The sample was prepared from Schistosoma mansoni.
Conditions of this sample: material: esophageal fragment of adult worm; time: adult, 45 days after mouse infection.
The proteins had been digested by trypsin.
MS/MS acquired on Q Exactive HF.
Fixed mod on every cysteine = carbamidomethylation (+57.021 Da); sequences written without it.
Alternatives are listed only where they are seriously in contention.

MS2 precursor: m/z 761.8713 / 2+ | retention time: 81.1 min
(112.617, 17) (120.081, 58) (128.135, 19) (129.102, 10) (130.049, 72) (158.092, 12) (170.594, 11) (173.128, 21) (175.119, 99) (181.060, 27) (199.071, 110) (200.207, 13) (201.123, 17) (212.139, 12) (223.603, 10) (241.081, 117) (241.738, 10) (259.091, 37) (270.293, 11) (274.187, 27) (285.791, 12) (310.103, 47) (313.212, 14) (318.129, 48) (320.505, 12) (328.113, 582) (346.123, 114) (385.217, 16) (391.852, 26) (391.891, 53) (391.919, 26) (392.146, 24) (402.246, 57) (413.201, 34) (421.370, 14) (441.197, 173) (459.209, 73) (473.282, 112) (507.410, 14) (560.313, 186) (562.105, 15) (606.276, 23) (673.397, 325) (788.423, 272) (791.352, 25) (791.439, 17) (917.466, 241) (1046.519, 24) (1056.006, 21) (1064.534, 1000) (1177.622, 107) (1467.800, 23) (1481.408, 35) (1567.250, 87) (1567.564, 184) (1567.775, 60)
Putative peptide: [+42.0106]-SESIFEDLSAQVR
How sure: 0.99
Modifications: acetylation on the N-terminus
Molecular formula: C65H103N17O25
Monoisotopic mass: 1521.7311 Da
Precursor error: -2.0 ppm
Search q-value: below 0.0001
Annotation: y(1) at 175.119 | y(2) at 274.187 | y(3) at 402.246 | y(4) at 473.282 | y(5) at 560.313 | y(6) at 673.397 | y(7) at 788.423 | y(8) at 917.466 | y(9) at 1064.534 | y(10) at 1177.622 | b(1) at 130.049 | b(2) at 259.091 | b(3) at 346.123 | b(4) at 459.209 | b(5) at 606.276 | y(1)-NH3 at 158.092 | y(3)-NH3 at 385.217 | y(9)-H2O at 1046.519 | b(2)-H2O at 241.081 | b(3)-H2O at 328.113 | b(4)-H2O at 441.197 | a(3) at 318.129 | internal SI-CO at 173.128 | internal SI at 201.123 | internal FED at 392.146 | imm(F) at 120.081